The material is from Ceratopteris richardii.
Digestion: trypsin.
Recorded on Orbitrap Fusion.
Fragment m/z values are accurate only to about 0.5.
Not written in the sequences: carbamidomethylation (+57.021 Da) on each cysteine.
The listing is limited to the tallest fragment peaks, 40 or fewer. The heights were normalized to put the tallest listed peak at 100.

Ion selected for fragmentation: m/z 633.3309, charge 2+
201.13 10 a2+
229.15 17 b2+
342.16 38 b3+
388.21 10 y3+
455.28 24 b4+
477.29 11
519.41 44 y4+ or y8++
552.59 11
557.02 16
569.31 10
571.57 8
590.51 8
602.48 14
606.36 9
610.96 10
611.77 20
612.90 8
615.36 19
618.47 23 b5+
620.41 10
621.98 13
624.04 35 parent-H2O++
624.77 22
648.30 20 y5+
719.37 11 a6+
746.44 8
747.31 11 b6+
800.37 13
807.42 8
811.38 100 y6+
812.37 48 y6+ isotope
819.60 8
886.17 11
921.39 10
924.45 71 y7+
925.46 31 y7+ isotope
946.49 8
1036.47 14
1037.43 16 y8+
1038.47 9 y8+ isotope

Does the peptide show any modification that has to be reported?
No, none to report.

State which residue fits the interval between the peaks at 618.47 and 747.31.
A gap of 128.84 fits glutamate (E), residue mass 129.04.

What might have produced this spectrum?
DLIIYEMNVR
Estimated confidence: near certain, 99%
Could also be: none close

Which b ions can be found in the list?
b2, b3, b4, b5 and b6.

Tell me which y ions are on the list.
y3, y5, y6, y7 and y8.

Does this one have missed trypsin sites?
Zero missed sites.

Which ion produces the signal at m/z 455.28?
The peak at m/z 455.28 is the ion b4+, which here means the first 4 residues (DLII), charge 1+.